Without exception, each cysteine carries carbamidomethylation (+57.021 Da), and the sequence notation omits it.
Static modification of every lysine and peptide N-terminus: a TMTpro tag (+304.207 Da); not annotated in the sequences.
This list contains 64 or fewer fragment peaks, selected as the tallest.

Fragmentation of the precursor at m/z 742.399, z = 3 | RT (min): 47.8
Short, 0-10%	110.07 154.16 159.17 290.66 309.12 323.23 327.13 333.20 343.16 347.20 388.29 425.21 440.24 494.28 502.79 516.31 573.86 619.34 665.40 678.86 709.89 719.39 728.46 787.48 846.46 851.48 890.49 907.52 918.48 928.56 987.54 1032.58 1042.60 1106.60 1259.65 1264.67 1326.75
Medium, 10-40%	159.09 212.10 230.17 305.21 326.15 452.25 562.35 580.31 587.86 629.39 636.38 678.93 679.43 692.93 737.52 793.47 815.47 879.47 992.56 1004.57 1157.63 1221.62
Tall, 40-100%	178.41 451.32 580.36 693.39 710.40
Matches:
  M[+15.9949]QLWLNDPNNVEK	99%
PTMs: oxidation on M1
Formula: C86[13C]14H159N21[15N]4O29S
Theoretical neutral mass: 2224.1807 Da
Explained intensity: 56%
Backbone bonds with an ion: 12 of 12
Assigned peaks:
y1 +K: 451.32
y2 +E: 580.36
y3 +V: 679.43
y4 +N: 793.47
y5 +N: 907.52
y6 +P: 1004.57
y6++: 502.79
b1 +M[+15.9949]: 452.25
b2 +Q: 580.31
b3 +L: 693.39
b4 +W: 879.47
b5 +L: 992.56
b6 +N: 1106.60
b7 +D: 1221.62
y2-H2O: 562.35
y5-NH3: 890.49
y6-NH3: 987.54
y6-NH3++: 494.28
b2-CH4SO: 516.31
b3-CH4SO: 629.39
b4-CH4SO: 815.47
b5-CH4SO: 928.56
b6-CH4SO: 1042.60
b7-CH4SO: 1157.63
a3: 665.40
a4: 851.48
internal PN: 212.10
internal PNN: 326.15
internal NDP: 327.13
internal LND: 343.16
internal PNNV: 425.21
imm W: 159.09
cleaved tag: 305.21

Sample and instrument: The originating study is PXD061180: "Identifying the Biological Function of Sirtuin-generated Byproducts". The sample is from Homo sapiens. Sample details: strain: HCT116; material: cell lysate; extract: soluble fraction after 48-58 °C heat gradient; multiplexed treatments: water control, O-acetyl-ADP-ribose, ADP-ribose, nicotinamide, NAD, AMP (1 mM each). Protease used: trypsin. Which instrument and fragmentation? Orbitrap Fusion Lumos and HCD.